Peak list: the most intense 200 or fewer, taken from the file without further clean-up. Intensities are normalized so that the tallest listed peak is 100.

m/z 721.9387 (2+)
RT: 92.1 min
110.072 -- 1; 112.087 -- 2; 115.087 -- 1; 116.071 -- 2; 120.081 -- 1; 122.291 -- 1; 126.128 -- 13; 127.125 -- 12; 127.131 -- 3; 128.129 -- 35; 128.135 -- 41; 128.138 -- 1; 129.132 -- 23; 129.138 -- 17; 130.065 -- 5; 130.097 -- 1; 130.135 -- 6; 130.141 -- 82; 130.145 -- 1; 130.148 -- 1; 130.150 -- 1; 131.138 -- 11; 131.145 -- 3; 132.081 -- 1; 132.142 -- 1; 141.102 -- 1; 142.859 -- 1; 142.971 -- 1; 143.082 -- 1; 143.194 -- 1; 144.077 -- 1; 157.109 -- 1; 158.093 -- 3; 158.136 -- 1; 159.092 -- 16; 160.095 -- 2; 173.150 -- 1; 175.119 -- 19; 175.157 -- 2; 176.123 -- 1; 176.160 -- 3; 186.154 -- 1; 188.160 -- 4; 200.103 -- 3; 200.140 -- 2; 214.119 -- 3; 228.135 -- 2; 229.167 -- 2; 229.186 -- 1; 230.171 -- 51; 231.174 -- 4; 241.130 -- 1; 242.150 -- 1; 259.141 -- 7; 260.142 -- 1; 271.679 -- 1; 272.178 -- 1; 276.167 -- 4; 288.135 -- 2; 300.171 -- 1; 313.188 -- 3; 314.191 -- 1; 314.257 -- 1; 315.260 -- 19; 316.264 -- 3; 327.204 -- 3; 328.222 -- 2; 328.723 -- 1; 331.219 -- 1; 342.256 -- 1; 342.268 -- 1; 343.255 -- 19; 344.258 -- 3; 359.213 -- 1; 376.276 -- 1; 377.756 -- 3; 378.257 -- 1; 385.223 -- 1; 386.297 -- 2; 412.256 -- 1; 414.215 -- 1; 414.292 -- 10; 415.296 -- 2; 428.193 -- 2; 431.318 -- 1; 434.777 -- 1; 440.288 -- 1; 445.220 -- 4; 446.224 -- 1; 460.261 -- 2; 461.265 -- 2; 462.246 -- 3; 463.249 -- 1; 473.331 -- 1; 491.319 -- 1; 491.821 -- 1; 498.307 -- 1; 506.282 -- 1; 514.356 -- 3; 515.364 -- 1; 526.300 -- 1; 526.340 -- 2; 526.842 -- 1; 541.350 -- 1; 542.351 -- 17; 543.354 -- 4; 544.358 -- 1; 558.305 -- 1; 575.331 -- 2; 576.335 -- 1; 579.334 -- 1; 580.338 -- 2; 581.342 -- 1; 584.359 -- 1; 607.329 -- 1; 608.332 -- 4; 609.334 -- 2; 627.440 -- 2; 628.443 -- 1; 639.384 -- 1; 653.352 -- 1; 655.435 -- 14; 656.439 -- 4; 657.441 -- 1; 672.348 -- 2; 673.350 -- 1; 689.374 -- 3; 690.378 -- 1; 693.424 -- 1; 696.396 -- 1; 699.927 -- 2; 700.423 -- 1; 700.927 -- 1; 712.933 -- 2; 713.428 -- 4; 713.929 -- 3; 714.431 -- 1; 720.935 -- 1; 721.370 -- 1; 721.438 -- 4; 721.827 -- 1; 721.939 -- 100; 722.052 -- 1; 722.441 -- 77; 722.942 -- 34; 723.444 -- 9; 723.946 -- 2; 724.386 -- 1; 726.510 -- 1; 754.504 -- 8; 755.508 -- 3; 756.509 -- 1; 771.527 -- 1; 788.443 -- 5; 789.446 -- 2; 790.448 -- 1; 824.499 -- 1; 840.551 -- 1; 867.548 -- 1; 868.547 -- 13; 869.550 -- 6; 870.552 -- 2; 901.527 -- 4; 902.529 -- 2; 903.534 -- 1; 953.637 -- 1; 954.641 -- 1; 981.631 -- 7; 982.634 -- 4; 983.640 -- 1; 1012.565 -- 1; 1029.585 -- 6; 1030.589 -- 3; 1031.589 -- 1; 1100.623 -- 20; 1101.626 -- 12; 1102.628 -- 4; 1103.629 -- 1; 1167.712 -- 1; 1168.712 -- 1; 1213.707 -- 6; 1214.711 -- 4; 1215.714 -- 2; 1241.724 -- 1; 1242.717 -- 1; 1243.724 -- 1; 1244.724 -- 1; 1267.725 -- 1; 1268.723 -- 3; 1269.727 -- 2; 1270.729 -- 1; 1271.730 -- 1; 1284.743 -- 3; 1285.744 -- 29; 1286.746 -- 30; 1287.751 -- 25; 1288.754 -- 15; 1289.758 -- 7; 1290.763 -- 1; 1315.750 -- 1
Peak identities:
175.119 → y1
276.167 → y2
462.246 → y3
575.331 → y4
689.374 → y5
788.443 → y6
901.527 → y7
1029.585 → y8
1100.623 → y9
343.255 → b1
414.292 → b2
542.351 → b3
655.435 → b4
754.504 → b5
868.547 → b6
981.631 → b7
1167.712 → b8
157.109 → y1-H2O
158.093 → y1-NH3
259.141 → y2-NH3
445.220 → y3-NH3
558.305 → y4-NH3
672.348 → y5-NH3
1012.565 → y8-NH3
315.260 → a1
386.297 → a2
514.356 → a3
627.440 → a4
726.510 → a5
840.551 → a6
953.637 → a7
712.933 → p-H2O(2+)
713.428 → p-NH3(2+)
721.939 → p(2+)
200.103 → int. AQ
200.140 → int. NL-CO
214.119 → int. VN
228.135 → int. NL
242.150 → int. QI
260.142 → int. WT-CO
272.178 → int. LW-CO
288.135 → int. WT
300.171 → int. LW
313.188 → int. AQI
327.204 → int. IVN
412.256 → int. AQIV
414.215 → int. NLW
440.288 → int. IVNL
112.087 → immonium R-NH3
159.092 → immonium W
230.171 → tag ion
126.128 → reporter ion
127.125 → reporter ion
127.131 → reporter ion
128.129 → reporter ion
128.135 → reporter ion
128.138 → reporter ion
129.132 → reporter ion
129.138 → reporter ion
130.135 → reporter ion
130.141 → reporter ion
130.145 → reporter ion
130.148 → reporter ion
131.138 → reporter ion
131.145 → reporter ion
132.142 → reporter ion M+1
160.095 → immonium W M+1
176.123 → y1 M+1
231.174 → tag ion M+1
314.191 → int. AQI M+1
316.264 → a1 M+1
344.258 → b1 M+1
415.296 → b2 M+1
446.224 → y3-NH3 M+1
463.249 → y3 M+1
515.364 → a3 M+1
543.354 → b3 M+1
544.358 → b3 M+2
576.335 → y4 M+1
628.443 → a4 M+1
656.439 → b4 M+1
657.441 → b4 M+2
673.350 → y5-NH3 M+1
690.378 → y5 M+1
713.929 → p-NH3(2+) M+1
714.431 → p-NH3(2+) M+2
722.441 → p(2+) M+1
722.942 → p(2+) M+2
723.444 → p(2+) M+3
755.508 → b5 M+1
756.509 → b5 M+2
789.446 → y6 M+1
790.448 → y6 M+2
869.550 → b6 M+1
870.552 → b6 M+2
902.529 → y7 M+1
903.534 → y7 M+2
954.641 → a7 M+1
982.634 → b7 M+1
983.640 → b7 M+2
1030.589 → y8 M+1
1031.589 → y8 M+2
1101.626 → y9 M+1
1102.628 → y9 M+2
1103.629 → y9 M+3
1168.712 → b8 M+1
First choice: [TMT6plex]-IAQIVNLWTR
ID confidence: 99%
Lower-ranked matches: none
Formula: C64[13C]4H112N17[15N]O16
Calculated mass: 1441.8608 Da
Mass error: +1.4 ppm
Backbone bonds with an ion: 9 of 9
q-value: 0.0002
Neutral mass: 1441.863 Da
Residues whose order the peaks leave open: none

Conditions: Organism: Synechococcus elongatus PCC 7942 = FACHB-805. The study asks how the circadian clock controls glycogen metabolism in the cyanobacterium Synechococcus elongatus PCC 7942, focusing on rhythmic condensation of glycogen synthase GlgA. Cells collected at dawn and dusk were separated into insoluble pellet and soluble supernatant fractions, and their proteomes were compared by TMT-labelled quantitative proteomics. The protein sample was treated with trypsin for digestion. Peptides were fragmented with HCD and the spectra were recorded on Orbitrap Fusion Lumos.